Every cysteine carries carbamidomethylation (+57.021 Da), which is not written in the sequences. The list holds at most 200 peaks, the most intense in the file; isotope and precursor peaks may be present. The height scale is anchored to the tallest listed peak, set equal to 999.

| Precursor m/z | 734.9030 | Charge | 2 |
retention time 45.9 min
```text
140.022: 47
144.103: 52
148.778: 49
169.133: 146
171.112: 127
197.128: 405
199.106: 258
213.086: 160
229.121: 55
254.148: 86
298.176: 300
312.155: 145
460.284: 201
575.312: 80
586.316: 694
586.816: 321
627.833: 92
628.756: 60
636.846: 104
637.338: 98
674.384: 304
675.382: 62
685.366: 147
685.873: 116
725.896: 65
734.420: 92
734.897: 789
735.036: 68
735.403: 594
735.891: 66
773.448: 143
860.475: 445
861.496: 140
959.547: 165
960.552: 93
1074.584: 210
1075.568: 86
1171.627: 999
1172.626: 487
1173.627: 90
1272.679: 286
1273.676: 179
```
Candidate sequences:
#1 VPTPDVSVVDLTAR (very strong, 99%)
Modified residues: none
Bonds covered: 10 of 13
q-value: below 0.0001
Neutral mass: 1467.791 Da
Order not fixed by the main ion series: L11-R14
What each peak is:
mz,ion
460.284,y4
575.312,y5
674.384,y6
773.448,y7
860.475,y8
959.547,y9
1074.584,y10
1171.627,y11
586.316,y11++
1272.679,y12
636.846,y12++
685.366,y13++
197.128,b2
298.176,b3
627.833,y12-H2O++
169.133,a2
725.896,precursor-H2O++
734.897,precursor++
171.112,internal PT-CO
199.106,internal PT
213.086,internal PD
312.155,internal PDV
586.816,y11++ isotope
675.382,y6 isotope
685.873,y13++ isotope
735.403,precursor++ isotope
960.552,y9 isotope
1172.626,y11 isotope
1173.627,y11 2nd isotope
1273.676,y12 isotope

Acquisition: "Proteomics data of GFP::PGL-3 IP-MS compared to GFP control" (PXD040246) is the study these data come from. Sample organism: Caenorhabditis elegans. Conditions of this sample: material: embryos; treatment: heat stress (26 °C); extract: GFP-Trap immunoprecipitation. Enzyme: trypsin. Acquired on Orbitrap Exploris 480 with HCD.